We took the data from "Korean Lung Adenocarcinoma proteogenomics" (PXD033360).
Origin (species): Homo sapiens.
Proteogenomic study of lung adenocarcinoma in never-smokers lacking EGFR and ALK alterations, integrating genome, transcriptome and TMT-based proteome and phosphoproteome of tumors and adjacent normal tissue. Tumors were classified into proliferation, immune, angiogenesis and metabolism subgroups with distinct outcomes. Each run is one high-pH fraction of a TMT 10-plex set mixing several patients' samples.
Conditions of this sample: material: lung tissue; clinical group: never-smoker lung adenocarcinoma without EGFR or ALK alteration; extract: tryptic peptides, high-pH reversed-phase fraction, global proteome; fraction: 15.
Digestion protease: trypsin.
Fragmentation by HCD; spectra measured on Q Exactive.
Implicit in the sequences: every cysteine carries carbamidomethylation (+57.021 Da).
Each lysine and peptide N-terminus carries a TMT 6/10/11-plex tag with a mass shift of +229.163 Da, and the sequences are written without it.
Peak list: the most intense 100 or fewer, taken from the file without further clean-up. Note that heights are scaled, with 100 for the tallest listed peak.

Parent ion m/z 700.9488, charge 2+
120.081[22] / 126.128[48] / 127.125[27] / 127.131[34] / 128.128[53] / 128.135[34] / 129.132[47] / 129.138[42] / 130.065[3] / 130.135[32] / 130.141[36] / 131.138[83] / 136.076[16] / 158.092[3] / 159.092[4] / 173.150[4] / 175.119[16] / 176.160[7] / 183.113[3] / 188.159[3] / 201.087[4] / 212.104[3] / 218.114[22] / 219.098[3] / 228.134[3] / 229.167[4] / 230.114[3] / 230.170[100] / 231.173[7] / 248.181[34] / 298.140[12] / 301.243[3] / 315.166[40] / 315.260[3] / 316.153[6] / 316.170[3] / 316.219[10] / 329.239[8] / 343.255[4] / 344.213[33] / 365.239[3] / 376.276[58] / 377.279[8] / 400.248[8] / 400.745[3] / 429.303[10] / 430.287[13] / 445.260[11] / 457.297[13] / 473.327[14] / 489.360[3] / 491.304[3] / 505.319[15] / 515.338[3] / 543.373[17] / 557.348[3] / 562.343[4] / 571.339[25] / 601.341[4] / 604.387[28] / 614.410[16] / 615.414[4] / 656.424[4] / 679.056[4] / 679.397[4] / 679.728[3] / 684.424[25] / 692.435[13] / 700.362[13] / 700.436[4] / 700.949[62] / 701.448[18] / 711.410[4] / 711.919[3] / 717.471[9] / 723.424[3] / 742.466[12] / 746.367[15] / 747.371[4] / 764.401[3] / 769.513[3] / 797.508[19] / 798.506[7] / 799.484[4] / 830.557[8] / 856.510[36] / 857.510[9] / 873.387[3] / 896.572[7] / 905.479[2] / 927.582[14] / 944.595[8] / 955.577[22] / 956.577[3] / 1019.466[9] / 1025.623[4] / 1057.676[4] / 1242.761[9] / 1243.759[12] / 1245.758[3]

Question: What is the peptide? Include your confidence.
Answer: NINLIVQ[+0.9840]K
Estimated confidence: confident

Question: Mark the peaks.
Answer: reporter ion at 126.128; reporter ion at 127.125; reporter ion at 127.131; reporter ion at 128.128; reporter ion at 128.135; reporter ion at 129.132; reporter ion at 129.138; reporter ion at 130.135; reporter ion at 130.141; reporter ion at 131.138; whole tag at 230.170; whole tag iso1 at 231.173; a1+ at 316.219; b1+ at 344.213; y1+ at 376.276; y1+ iso1 at 377.279; a2+ at 429.303; b2+ at 457.297; y2+ at 505.319; b3+ at 571.339; y3+ at 604.387; a4+ at 656.424; b4+ at 684.424; precursor-NH3++ at 692.435; precursor++ at 700.949; precursor++ iso1 at 701.448; y4+ at 717.471; a5+ at 769.513; b5+ at 797.508; b5+ iso1 at 798.506; y5+ at 830.557; b6+ at 896.572; y6+ at 944.595; b7+ at 1025.623; y7+ at 1057.676

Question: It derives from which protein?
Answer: AP-1 complex subunit beta-1 (AP1B1, Q10567), residues 305 to 312; the same sequence is also encoded elsewhere (other genes: 1).

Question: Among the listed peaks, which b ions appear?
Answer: b1, b2, b3, b4, b5, b6 and b7.